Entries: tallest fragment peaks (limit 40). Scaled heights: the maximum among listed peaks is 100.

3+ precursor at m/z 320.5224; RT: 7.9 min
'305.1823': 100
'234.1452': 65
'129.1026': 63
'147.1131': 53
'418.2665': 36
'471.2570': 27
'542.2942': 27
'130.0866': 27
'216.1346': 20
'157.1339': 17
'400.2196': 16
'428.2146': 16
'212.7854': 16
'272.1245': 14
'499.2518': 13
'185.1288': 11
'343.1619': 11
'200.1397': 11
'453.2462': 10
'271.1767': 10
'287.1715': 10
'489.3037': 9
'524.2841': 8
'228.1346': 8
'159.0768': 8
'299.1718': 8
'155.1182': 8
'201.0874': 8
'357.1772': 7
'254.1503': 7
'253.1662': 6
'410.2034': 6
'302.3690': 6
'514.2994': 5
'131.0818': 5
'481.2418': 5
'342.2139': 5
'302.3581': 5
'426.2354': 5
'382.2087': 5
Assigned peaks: 147.1131 -> y1; 234.1452 -> y2; 305.1823 -> y3; 418.2665 -> y4; 489.3037 -> y5; 200.1397 -> b2; 271.1767 -> b3; 400.2196 -> b4; 471.2570 -> b5; 542.2942 -> b6; 129.1026 -> y1-18; 130.0866 -> y1-17; 216.1346 -> y2-18; 287.1715 -> y3-18; 253.1662 -> b3-18; 254.1503 -> b3-17; 382.2087 -> b4-18; 453.2462 -> b5-18; 524.2841 -> b6-18; 514.2994 -> a6; 131.0818 -> internal AS-28; 157.1339 -> internal AI-28; 159.0768 -> internal AS; 185.1288 -> internal AI; 201.0874 -> internal AE; 272.1245 -> internal AEA; 343.1619 -> internal AEAA
Best match: AKAEAAIASK, probability 99%
Mods: none
Formula: C41H74N12O14
Calculated monoisotopic mass: 958.5447 Da
Error: +0.7 ppm
Intensity explained: 85%
Bonds covered: 8 of 9
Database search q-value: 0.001
From protein: ATP synthase epsilon chain (atpC, Q5ZRA2)
Protein's organism: Legionella pneumophila
Neutral mass: 958.545 Da
Order taken from the database: A1-K2

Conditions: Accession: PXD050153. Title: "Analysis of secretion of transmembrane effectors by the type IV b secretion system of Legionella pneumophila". Taxon: Legionella pneumophila. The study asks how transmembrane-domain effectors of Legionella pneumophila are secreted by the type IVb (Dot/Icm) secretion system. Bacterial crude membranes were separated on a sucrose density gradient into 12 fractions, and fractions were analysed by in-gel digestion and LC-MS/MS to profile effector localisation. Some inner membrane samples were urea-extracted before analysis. The digestion used trypsin. Instrument: Q Exactive (fragmentation by HCD).